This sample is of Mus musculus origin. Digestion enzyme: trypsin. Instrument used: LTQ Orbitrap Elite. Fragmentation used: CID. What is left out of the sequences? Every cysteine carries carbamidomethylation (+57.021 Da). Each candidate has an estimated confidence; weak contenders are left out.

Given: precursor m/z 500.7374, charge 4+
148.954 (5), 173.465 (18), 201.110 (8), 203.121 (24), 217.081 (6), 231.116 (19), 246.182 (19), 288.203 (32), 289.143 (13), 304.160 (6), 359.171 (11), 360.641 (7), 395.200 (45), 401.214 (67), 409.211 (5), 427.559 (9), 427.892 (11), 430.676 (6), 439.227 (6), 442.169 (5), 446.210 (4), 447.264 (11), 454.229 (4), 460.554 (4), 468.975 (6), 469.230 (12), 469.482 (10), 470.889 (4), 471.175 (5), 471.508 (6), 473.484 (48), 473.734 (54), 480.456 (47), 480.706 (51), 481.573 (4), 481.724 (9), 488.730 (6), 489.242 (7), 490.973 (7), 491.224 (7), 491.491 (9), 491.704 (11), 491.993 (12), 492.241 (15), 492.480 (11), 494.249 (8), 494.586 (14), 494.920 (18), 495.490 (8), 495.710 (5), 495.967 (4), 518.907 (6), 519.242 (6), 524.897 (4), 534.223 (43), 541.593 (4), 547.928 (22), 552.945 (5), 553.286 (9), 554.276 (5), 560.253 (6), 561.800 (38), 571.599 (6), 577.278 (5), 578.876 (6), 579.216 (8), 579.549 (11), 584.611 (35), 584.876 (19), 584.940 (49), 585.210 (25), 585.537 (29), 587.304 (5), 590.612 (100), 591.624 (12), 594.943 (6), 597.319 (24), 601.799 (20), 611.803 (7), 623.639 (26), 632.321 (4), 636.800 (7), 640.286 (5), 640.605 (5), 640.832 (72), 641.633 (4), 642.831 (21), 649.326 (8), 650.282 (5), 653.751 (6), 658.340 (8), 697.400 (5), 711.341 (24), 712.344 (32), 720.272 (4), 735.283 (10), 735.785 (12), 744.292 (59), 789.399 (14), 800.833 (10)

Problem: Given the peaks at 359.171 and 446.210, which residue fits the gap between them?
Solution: Peak-to-peak difference 87.039; matches serine (S), residue mass 87.032.

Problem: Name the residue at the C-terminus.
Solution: Lysine, K.

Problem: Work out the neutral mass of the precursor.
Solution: 1998.920 Da, obtained as 4 × (m/z − 1.00728).

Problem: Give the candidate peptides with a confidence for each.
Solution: MVQSGGCSANDSREVFKK
Probability correct: 99%
Alternatives: none

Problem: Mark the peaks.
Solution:
| m/z | ion |
|---|---|
| 590.61 | y16+++ |
| 640.83 | y11++ |
| 561.80 | y9++ |
| 712.34 | y12-NH3++ |
| 623.64 | y17+++ |
| 597.32 | y10++ |
| 203.12 | a2+ |
| 547.93 | y15+++ |
| 231.12 | b2+ |
| 359.17 | b3+ |
| 427.89 | y11+++ iso1 |
| 447.26 | y7++ |
| 553.29 | y9-NH3++ |
| 427.56 | y11+++ |
| 519.24 | y14+++ iso1 |
| 560.25 | b6+ |
| 518.91 | y14+++ |
| 446.21 | b4+ |
| 720.27 | b7+ |
| 632.32 | y11-NH3++ |

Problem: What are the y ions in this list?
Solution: y7, y9, y10, y11, y14, y15, y16 and y17.

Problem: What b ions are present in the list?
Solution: b2, b3, b4, b6 and b7.

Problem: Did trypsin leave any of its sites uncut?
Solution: n = 2; after R13 and K17.